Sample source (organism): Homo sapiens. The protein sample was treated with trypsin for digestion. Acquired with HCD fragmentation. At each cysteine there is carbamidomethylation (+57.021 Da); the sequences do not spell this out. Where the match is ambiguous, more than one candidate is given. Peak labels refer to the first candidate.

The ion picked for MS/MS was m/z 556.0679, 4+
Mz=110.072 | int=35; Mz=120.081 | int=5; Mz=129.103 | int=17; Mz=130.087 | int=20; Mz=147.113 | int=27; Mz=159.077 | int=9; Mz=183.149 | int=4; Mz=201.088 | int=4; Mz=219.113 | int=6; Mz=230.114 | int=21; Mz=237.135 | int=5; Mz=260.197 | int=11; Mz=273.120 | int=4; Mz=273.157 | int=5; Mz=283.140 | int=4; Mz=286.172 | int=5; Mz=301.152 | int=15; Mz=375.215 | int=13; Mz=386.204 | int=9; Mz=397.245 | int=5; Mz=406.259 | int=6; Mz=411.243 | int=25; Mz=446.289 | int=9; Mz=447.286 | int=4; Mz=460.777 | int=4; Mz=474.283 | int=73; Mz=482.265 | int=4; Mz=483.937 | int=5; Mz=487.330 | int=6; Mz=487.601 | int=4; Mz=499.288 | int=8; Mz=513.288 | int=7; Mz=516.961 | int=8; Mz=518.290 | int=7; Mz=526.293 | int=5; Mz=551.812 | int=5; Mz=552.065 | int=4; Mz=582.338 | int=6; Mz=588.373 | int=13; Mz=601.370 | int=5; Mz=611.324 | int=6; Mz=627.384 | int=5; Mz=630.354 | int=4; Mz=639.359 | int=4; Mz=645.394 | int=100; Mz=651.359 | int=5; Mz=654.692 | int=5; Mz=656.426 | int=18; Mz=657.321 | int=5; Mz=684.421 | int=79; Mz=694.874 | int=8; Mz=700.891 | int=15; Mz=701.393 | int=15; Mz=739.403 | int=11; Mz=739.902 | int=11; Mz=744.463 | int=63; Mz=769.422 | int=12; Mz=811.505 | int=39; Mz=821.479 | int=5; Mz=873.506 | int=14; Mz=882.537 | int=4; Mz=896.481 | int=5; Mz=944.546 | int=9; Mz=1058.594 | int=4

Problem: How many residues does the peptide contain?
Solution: Number of residues: 20.

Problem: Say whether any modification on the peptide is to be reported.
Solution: Modifications to report: none.

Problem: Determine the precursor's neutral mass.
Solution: Neutral mass: 2220.242 Da; formula: (m/z − 1.00728) × 4.

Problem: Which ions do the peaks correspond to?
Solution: 147.113 [y(1) +K]; 260.197 [y(2) +I]; 487.330 [y(4) +NL]; 588.373 [y(5) +T]; 645.394 [y(6) +G]; 744.463 [y(7) +V]; 873.506 [y(8) +E]; 944.546 [y(9) +A]; 1058.594 [y(10) +N]; 651.359 [y(12)^2+ +DK]; 700.891 [y(13)^2+ +V]; 769.422 [y(14)^2+ +H]; 513.288 [y(14)^3+]; 375.215 [b(3) +RFA]; 474.283 [b(4) +V]; 286.172 [b(5)^2+ +P]; 684.421 [b(6) +L]; 821.479 [b(7) +H]; 411.243 [b(7)^2+]; 460.777 [b(8)^2+ +V]; 518.290 [b(9)^2+ +D]; 582.338 [b(10)^2+ +K]; 639.359 [b(11)^2+ +N]; 739.403 [b(13)^2+ +AE]; 526.293 [b(14)^3+ +V]; 654.692 [b(18)^3+]; 129.103 [y(1)-H2O]; 130.087 [y(1)-NH3]; 627.384 [y(6)-H2O]; 630.354 [b(11)-H2O^2+]; 446.289 [a(4)]; 656.426 [a(6)]; 551.812 [prec-NH3^4+]; 159.077 [GT internal]; 201.088 [AE internal]; 219.113 [FA internal]; 237.135 [HV internal]; 273.120 [GTN internal]; 386.204 [GTNL internal]; 110.072 [imm(H)]; 120.081 [imm(F)]; 552.065 [prec-NH3^4+ M+1]; 701.393 [y(13)^2+ M+1]; 739.902 [b(13)^2+ M+1]

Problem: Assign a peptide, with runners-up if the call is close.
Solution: RFAVPLHVDKNAEVGTNLIK (firm)

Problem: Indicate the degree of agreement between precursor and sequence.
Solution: +2.1 ppm, based on a calculated m/z of 556.0667.

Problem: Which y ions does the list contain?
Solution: y1, y2, y4, y5, y6, y7, y8, y9, y10, y12, y13 and y14.